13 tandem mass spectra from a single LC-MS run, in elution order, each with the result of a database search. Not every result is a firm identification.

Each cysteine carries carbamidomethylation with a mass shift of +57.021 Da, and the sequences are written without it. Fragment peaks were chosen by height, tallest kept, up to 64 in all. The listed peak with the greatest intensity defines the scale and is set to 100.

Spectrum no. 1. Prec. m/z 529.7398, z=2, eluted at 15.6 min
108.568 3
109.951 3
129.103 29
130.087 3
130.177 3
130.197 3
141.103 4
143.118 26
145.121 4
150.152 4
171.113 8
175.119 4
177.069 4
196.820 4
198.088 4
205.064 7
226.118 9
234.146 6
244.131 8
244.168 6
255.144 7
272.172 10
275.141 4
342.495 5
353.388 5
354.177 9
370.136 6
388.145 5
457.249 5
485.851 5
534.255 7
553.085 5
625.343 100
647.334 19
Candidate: M[+15.9949]GGGDPAANPR
Assignment confidence: 0.99
Theoretical neutral mass: 1057.4611 Da | Precursor error: +3.7 ppm | Cleavages seen: 5 of 10 | From protein: Probable transcriptional regulatory protein FUT82_16160 (yebC, A0A0B7GXH5)
Annotated peaks: y1 +R (175.119) | y2 +P (272.172) | y4 +AN (457.249) | y6 +PA (625.343) | b2 +M[+15.9949]G (205.064) | y2-NH3 (255.144) | b3-CH4SO (198.088) | b5-CH4SO (370.136) | a2 (177.069) | int. PAAN (354.177)

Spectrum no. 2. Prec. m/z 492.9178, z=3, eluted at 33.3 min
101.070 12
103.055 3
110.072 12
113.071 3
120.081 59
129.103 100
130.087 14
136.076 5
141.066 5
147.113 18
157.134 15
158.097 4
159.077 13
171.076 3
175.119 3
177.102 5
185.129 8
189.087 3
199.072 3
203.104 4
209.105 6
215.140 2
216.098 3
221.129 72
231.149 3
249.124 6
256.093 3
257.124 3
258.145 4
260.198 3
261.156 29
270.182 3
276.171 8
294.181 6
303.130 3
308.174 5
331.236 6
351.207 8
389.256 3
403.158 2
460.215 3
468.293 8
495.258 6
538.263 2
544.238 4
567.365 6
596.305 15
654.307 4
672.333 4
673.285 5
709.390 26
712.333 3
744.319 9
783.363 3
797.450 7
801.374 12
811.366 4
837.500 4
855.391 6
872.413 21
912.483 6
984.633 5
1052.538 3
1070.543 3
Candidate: TFSAGTDTEVHALK
Assignment confidence: 0.99
Theoretical neutral mass: 1475.7256 Da | Precursor error: +4.0 ppm | Cleavages seen: 9 of 13
Annotated peaks: y1 +K (147.113) | y2 +L (260.198) | y3 +A (331.236) | y4 +H (468.293) | y5 +V (567.365) | y7 +TE (797.450) | y8 +D (912.483) | y10 +GT (1070.543) | b2 +TF (249.124) | y1-H2O (129.103) | y1-NH3 (130.087) | y10-H2O (1052.538) | a2 (221.129) | int. SAG (216.098) | int. VHA (308.174) | H immonium (110.072) | F immonium (120.081)
Further peaks fit a co-eluting peptide: FKITSNFK, 2+, precursor 492.78. Ions: b2 (276.171) | y2 (294.181) | b3 (389.256) | y4 (495.258) | y5 (596.305) | y6 (709.390)

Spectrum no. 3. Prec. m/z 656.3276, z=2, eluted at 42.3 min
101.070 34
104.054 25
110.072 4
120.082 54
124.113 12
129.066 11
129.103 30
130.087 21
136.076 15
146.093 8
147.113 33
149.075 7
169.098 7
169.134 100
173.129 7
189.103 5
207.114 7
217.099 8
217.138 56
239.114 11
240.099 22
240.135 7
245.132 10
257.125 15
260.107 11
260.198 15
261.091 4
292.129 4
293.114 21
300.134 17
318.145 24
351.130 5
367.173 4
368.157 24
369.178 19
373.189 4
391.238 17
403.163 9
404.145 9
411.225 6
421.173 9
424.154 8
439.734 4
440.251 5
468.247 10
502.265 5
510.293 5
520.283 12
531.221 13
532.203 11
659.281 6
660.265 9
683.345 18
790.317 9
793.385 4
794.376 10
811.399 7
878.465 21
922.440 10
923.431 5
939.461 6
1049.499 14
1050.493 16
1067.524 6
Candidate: LMQQQYEMLK
Assignment confidence: 0.99
Theoretical neutral mass: 1310.6363 Da | Precursor error: +3.3 ppm | Cleavages seen: 8 of 9 | From protein: Efflux RND transporter periplasmic adaptor subunit (FUT82_12195, A0A0B7GRZ7)
Annotated peaks: y1 +K (147.113) | y2 +L (260.198) | y3 +M (391.238) | y4 +E (520.283) | y5 +Y (683.345) | y6 +Q (811.399) | y7 +Q (939.461) | y8 +Q (1067.524) | b2 +LM (245.132) | b3 +Q (373.189) | y1-H2O (129.103) | y1-NH3 (130.087) | y4-H2O (502.265) | y6-H2O (793.385) | y6-NH3 (794.376) | y7-NH3 (922.440) | y8-NH3 (1050.493) | a2 (217.138) | int. QYE-H2O (403.163) | int. QYE (421.173) | int. YEM (424.154) | Q immonium (101.070) | M immonium (104.054) | Y immonium (136.076)

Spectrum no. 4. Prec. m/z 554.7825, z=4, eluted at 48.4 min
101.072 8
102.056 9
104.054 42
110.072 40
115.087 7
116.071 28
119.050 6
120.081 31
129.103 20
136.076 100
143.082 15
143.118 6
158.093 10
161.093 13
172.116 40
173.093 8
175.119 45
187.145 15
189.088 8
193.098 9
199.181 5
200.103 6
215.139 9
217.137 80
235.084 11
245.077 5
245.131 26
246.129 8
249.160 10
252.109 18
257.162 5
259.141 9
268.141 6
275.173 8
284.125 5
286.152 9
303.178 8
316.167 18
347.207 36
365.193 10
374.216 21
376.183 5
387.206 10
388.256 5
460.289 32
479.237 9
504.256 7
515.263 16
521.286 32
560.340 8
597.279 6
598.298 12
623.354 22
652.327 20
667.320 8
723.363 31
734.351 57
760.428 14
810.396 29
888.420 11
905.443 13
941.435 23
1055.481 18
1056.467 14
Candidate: YGLREDPGKGYDELYIATR
Assignment confidence: 0.90
Theoretical neutral mass: 2215.0909 Da | Precursor error: +4.5 ppm | Cleavages seen: 6 of 18 | From protein: Glutamyl-tRNA(Gln) amidotransferase subunit A (gatA, A0A0B7GXQ5)
Annotated peaks: y1 +R (175.119) | y3 +AT (347.207) | y4 +I (460.289) | y5 +Y (623.354) | b6 (734.351) | b8 +PG (888.420) | y1-NH3 (158.093) | y2-NH3 (259.141) | y5-H2O(2+) (303.178) | b3-H2O (316.167) | b12-H2O(2+) (667.320) | a2 (193.098) | E immonium (102.056) | Y immonium (136.076)
Further peaks fit a co-eluting peptide: MIINHNMSAMFAQR, 3+, precursor 555.27. Ions: b2 (245.131) | y3 (374.216) | y4 (521.286) | y5 (652.327) | b6 (723.363) | y7 (810.396) | b8 (941.435) | y9 (1055.481)

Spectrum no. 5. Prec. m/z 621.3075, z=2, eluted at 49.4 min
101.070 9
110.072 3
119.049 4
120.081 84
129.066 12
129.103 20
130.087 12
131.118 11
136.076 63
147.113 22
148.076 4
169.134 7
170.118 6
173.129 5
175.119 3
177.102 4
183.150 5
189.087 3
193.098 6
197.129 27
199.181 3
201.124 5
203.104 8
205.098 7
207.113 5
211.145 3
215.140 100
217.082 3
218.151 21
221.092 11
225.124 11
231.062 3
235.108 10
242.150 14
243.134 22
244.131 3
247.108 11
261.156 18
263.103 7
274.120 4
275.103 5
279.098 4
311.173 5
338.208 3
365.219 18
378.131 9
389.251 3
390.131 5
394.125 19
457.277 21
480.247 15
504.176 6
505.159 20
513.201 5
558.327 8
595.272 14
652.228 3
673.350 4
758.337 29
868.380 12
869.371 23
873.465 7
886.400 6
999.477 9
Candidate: EIIQYDDFAK
Assignment confidence: 0.99
Theoretical neutral mass: 1240.5976 Da | Precursor error: +2.3 ppm | Cleavages seen: 8 of 9 | From protein: Methionine--tRNA ligase (ygjH, A0A0B7GW21)
Annotated peaks: y1 +K (147.113) | y2 +A (218.151) | y3 +F (365.219) | y4 +D (480.247) | y5 +D (595.272) | y6 +Y (758.337) | y7 +Q (886.400) | y8 +I (999.477) | b2 +EI (243.134) | y1-H2O (129.103) | y1-NH3 (130.087) | y2-NH3 (201.124) | y7-H2O (868.380) | y7-NH3 (869.371) | b2-H2O (225.124) | b3-H2O (338.208) | a2 (215.140) | int. DD (231.062) | int. DF-CO (235.108) | int. IQ (242.150) | int. DF (263.103) | int. YD (279.098) | int. DDF (378.131) | int. YDD (394.125) | Q immonium (101.070) | F immonium (120.081) | Y immonium (136.076)

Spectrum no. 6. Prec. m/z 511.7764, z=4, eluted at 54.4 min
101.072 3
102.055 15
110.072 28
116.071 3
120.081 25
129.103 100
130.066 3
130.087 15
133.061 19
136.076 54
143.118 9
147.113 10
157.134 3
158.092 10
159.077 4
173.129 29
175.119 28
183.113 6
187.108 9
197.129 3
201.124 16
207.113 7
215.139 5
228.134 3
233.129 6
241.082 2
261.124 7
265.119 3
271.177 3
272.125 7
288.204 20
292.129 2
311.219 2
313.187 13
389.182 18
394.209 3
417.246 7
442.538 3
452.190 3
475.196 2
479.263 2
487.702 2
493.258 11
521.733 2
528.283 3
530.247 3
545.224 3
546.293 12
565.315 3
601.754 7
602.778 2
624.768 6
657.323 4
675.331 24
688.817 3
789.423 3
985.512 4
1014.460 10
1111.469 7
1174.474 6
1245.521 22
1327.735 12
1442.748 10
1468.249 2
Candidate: KIEGHSYLGISALEEEIR
Assignment confidence: 0.90
Theoretical neutral mass: 2043.0637 Da | Precursor error: +6.3 ppm | Cleavages seen: 7 of 17
Annotated peaks: y1 +R (175.119) | y2 +I (288.204) | y3 +E (417.246) | y4 +E (546.293) | y5 +E (675.331) | b5 (565.315) | b9 (985.512) | b9(2+) (493.258) | y1-NH3 (158.092) | y2-NH3 (271.177) | y4-H2O (528.283) | y5-H2O (657.323) | E immonium (102.055) | H immonium (110.072) | Y immonium (136.076)

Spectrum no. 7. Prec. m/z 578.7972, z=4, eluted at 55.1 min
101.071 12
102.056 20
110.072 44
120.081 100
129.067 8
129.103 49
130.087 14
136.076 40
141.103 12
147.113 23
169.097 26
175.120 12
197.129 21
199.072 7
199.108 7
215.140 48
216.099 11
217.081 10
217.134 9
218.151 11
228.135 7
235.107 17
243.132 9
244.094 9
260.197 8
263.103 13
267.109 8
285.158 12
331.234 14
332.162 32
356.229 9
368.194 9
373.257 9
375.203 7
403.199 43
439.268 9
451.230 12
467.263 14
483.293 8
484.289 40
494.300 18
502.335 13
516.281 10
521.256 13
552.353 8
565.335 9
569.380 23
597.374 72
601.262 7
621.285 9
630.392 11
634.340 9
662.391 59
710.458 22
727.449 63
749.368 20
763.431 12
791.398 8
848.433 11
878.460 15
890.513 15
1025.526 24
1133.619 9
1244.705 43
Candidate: ELLEDAMEHPEKYPQLTIR
Assignment confidence: 0.90
Theoretical neutral mass: 2311.1518 Da | Precursor error: +3.4 ppm | Cleavages seen: 7 of 18 | From protein: Formate acetyltransferase (pflB, A0AAE6IX37)
Annotated peaks: y1 +R (175.120) | y4 +LTI (502.335) | y5 +Q (630.392) | y6 +P (727.449) | y7 +Y (890.513) | y10 +PEK (1244.705) | b2 +EL (243.132) | y14-NH3(2+) (848.433) | a1 (102.056) | a2 (215.140) | Q immonium (101.071) | H immonium (110.072) | Y immonium (136.076)
Further peaks fit a co-eluting peptide: KAGVQIIFDTPAYAIK, 3+, precursor 579.00. Ions: y1 (147.113) | y2 (260.197) | y3 (331.234) | b4 (356.229) | b5 (484.289) | y4 (494.300) | y5 (565.335) | b6 (597.374) | y6 (662.391) | b7 (710.458) | y8 (878.460) | y9 (1025.526)

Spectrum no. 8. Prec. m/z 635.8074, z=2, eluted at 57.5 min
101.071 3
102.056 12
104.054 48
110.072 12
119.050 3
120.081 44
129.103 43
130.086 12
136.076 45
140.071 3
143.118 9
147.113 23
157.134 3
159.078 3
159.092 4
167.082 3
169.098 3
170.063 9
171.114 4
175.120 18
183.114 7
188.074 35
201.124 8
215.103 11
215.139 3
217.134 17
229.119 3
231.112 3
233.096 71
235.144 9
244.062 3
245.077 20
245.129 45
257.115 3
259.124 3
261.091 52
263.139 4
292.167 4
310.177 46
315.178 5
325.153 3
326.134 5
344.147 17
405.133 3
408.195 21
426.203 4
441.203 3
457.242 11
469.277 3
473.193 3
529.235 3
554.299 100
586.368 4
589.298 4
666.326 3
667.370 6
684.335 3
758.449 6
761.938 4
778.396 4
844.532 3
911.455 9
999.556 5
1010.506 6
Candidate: MEVDEIPFYK
Assignment confidence: 0.99
Theoretical neutral mass: 1269.5951 Da | Precursor error: +4.0 ppm | Cleavages seen: 7 of 9 | From protein: Histidinol-phosphatase (FUT82_11690, A0A0B7GW58)
Annotated peaks: y1 +K (147.113) | y2 +Y (310.177) | y3 +F (457.242) | y4 +P (554.299) | y5 +I (667.370) | y7 +DE (911.455) | y8 +V (1010.506) | b2 +ME (261.091) | y1-H2O (129.103) | y1-NH3 (130.086) | y2-H2O (292.167) | a2 (233.096) | int. EV-CO (201.124) | int. VD (215.103) | int. PF-CO (217.134) | int. EV (229.119) | int. DE (245.077) | int. PF (245.129) | int. EVD-H2O (326.134) | int. EVD (344.147) | int. PFY (408.195) | E immonium (102.056) | M immonium (104.054) | F immonium (120.081) | Y immonium (136.076)

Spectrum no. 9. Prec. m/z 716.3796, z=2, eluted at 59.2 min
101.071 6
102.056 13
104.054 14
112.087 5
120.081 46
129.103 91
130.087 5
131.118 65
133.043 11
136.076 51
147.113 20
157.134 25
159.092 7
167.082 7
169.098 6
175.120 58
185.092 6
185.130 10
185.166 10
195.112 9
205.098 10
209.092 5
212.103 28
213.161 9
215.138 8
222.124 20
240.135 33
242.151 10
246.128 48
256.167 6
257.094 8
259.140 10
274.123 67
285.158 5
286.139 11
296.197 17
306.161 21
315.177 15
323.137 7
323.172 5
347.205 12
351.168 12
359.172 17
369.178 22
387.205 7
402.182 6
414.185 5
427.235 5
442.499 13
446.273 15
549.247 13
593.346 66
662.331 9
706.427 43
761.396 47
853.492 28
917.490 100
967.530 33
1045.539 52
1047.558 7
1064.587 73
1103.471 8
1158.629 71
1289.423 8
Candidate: LCLQGVVLNEMR
Assignment confidence: 0.99
Theoretical neutral mass: 1430.7374 Da | Precursor error: +5.1 ppm | Cleavages seen: 8 of 11 | From protein: Peptidase M16 (FUT82_13050, A0A0B7GR12)
Annotated peaks: y1 +R (175.120) | y2 +M (306.161) | y4 +NE (549.247) | y5 +L (662.331) | y6 +V (761.396) | y8 +GV (917.490) | y10 +LQ (1158.629) | b2 +LC (274.123) | b3 +L (387.205) | a2 (246.128) | int. GVV (256.167) | int. QGV (285.158) | int. CLQ (402.182) | Q immonium (101.071) | E immonium (102.056) | M immonium (104.054) | R-NH3 immonium (112.087) | C(cam) immonium (133.043)

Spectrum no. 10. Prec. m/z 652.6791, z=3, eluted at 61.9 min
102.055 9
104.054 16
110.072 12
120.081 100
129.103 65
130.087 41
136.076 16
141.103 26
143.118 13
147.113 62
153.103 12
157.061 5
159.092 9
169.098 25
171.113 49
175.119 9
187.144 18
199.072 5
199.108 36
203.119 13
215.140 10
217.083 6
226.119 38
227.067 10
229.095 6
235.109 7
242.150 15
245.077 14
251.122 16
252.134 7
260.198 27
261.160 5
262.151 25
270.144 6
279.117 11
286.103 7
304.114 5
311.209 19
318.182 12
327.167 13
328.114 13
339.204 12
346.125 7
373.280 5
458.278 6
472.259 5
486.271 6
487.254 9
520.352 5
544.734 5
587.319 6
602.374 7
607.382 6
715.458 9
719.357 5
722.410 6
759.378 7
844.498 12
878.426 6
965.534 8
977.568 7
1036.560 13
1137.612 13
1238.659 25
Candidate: TPAGIFMTTADKDSFLLK
Assignment confidence: 0.99
Theoretical neutral mass: 1955.0074 Da | Precursor error: +4.1 ppm | Cleavages seen: 14 of 17
Annotated peaks: y1 +K (147.113) | y2 +L (260.198) | y3 +L (373.280) | y3(2+) (187.144) | y4 +F (520.352) | y5 +S (607.382) | y6 +D (722.410) | y8 +DK (965.534) | y9 +A (1036.560) | y10 +T (1137.612) | y11 +T (1238.659) | b2 +TP (199.108) | b3 +A (270.144) | b4 +G (327.167) | b6 +IF (587.319) | y1-H2O (129.103) | y1-NH3 (130.087) | b3-H2O (252.134) | a2 (171.113) | a3 (242.150) | int. PA-CO (141.103) | int. PA (169.098) | int. PAG (226.119) | int. SF (235.109) | int. FM-CO (251.122) | int. IF (261.160) | int. FM (279.117) | int. GIF (318.182) | int. PAGI (339.204) | int. PAGIF (486.271) | M immonium (104.054) | F immonium (120.081)

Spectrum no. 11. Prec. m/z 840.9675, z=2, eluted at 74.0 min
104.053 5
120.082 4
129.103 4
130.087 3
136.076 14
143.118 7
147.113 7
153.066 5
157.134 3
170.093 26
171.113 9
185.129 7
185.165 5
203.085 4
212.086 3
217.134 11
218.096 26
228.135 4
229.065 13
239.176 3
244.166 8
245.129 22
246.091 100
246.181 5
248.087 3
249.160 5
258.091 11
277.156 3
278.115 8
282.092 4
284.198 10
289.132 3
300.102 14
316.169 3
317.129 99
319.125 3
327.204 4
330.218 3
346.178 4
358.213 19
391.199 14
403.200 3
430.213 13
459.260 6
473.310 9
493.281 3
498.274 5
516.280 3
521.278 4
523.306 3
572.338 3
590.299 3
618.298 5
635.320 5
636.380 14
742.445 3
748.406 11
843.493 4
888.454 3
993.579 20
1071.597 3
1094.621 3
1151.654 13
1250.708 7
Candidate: GILYYDITGILTNPK
Assignment confidence: 0.90
Theoretical neutral mass: 1679.9134 Da | Precursor error: +4.2 ppm | Cleavages seen: 10 of 14 | From protein: Adenine phosphoribosyltransferase (apt, A0A0B7GVQ0)
Annotated peaks: y1 +K (147.113) | y2 +P (244.166) | y3 +N (358.213) | y4 +T (459.260) | y5 +L (572.338) | y7 +GI (742.445) | y8 +T (843.493) | y10 +DI (1071.597) | b2 +GI (171.113) | b3 +L (284.198) | y1-H2O (129.103) | y1-NH3 (130.087) | a2 (143.118) | Y immonium (136.076)
Further peaks fit a co-eluting peptide: NMALVGTPFIYNLVK, 2+, precursor 840.46. Ions: b2 (246.091) | y2 (246.181) | b3 (317.129) | b4 (430.213) | y4 (473.310) | y8 (993.579) | y9 (1094.621) | y10 (1151.654) | y11 (1250.708)

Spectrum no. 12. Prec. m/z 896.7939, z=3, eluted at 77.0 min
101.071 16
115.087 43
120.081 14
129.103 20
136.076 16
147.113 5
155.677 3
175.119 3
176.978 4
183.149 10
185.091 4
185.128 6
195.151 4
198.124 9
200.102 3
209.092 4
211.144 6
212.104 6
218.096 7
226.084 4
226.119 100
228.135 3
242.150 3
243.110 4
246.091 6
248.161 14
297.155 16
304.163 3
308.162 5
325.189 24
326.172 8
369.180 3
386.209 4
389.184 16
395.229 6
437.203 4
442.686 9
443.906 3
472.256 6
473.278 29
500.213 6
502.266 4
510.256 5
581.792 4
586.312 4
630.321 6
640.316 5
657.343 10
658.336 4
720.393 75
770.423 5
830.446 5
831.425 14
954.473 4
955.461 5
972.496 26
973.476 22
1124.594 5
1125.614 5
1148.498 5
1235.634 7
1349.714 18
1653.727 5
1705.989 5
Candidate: NPIFNALSDPQAAPQYLQPLDFTK
Assignment confidence: 0.99
Theoretical neutral mass: 2687.3595 Da | Precursor error: +0.1 ppm | Cleavages seen: 13 of 23 | From protein: 1-deoxy-D-xylulose 5-phosphate reductoisomerase (dxr, A0A0B7GUM0)
Annotated peaks: y1 +K (147.113) | y2 +T (248.161) | y3 +F (395.229) | y4 +D (510.256) | y6 +PL (720.393) | y9 +YLQ (1124.594) | y11 +PQ (1349.714) | b2 +NP (212.104) | b3 +I (325.189) | b4 +F (472.256) | b6 +NA (657.343) | b7 +L (770.423) | b9 +SD (972.496) | y1-H2O (129.103) | y7-H2O (830.446) | y7-NH3 (831.425) | y10-NH3 (1235.634) | b3-NH3 (308.162) | b6-NH3 (640.316) | b9-H2O (954.473) | b9-NH3 (955.461) | int. PQA (297.155) | int. PLD (326.172) | int. PQY (389.184) | int. PQYL (502.266) | Q immonium (101.071) | F immonium (120.081) | Y immonium (136.076)

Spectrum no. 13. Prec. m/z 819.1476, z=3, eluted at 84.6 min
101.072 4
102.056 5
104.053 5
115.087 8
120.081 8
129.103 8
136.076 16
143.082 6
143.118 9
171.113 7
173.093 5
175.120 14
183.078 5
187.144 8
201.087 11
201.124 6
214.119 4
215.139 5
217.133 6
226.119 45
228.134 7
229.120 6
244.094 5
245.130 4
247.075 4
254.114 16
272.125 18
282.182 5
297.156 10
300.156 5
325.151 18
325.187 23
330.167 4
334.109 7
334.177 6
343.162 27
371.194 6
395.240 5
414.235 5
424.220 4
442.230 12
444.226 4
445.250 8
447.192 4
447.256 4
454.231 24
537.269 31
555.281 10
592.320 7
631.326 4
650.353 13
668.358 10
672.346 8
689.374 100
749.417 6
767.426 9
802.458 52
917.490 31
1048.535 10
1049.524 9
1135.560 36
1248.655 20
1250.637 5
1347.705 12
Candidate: AVYLEKPLAITIDGALNILQTAK
Assignment confidence: 0.60
Annotated peaks: b2 +AV (171.113) | b3 +Y (334.177) | b4 +L (447.256) | y1-H2O (129.103) | y2-NH3 (201.124) | a2 (143.118) | Q immonium (101.072) | E immonium (102.056) | Y immonium (136.076)
Further peaks fit a co-eluting peptide: EAAAVPQVETIVLSMDLPFAQAR, 3+, precursor 819.44. Ions: y1 (175.120) | b2 (201.087) | b3 (272.125) | b4 (343.162) | b5 (442.230) | y4 (445.250) | y5 (592.320) | y6 (689.374) | y7 (802.458) | y8 (917.490) | y10 (1135.560) | y12 (1347.705)

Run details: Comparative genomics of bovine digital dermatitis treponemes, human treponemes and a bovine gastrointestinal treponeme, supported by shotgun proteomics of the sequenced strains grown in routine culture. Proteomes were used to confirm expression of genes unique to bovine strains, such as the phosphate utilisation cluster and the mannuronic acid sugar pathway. Sample conditions: material: cell pellet. The peptides result from digestion with trypsin. Measured on Q Exactive.